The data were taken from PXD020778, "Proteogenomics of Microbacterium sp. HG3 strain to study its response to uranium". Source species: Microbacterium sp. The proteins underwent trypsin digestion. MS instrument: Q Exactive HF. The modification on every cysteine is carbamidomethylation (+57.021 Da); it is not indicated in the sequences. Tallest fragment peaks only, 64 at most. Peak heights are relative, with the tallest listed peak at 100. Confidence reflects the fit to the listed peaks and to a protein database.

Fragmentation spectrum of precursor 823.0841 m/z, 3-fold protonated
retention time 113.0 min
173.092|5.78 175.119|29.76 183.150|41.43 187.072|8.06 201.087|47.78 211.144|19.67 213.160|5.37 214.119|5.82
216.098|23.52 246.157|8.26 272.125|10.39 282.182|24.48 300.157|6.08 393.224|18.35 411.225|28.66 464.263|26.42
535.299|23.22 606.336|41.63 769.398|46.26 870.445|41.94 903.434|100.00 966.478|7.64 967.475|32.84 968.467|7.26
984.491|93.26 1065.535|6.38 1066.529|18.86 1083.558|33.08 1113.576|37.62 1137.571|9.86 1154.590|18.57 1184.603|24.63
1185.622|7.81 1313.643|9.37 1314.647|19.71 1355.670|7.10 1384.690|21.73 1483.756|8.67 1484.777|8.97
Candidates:
- DALDRFGGAPIAEAVNTYAAAFAR (0.99)
Modifications: none
Formula: C110H167N31O34
Backbone bonds with an ion: 16 of 23
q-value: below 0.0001
Observed mass: 2466.230 Da
Peak labels: 175.12 (y1+), 246.16 (y2+), 393.22 (y3+), 464.26 (y4+), 535.30 (y5+), 606.34 (y6+), 769.40 (y7+), 870.45 (y8+), 984.49 (y9+), 1083.56 (y10+), 1154.59 (y11+), 187.07 (b2+), 300.16 (b3+), 903.43 (b9+), 1113.58 (b11+), 1184.60 (b12+), 1313.64 (b13+), 1384.69 (b14+), 1483.76 (b15+), 966.48 (y9-H2O+), 967.48 (y9-NH3+), 1065.54 (y10-H2O+), 1066.53 (y10-NH3+), 1137.57 (y11-NH3+), 173.09 (internal AE-CO), 183.15 (internal PI-CO), 201.09 (internal AE), 211.14 (internal PI), 214.12 (internal VN), 216.10 (internal NT), 272.13 (internal AEA), 282.18 (internal API), 411.23 (internal PIAE)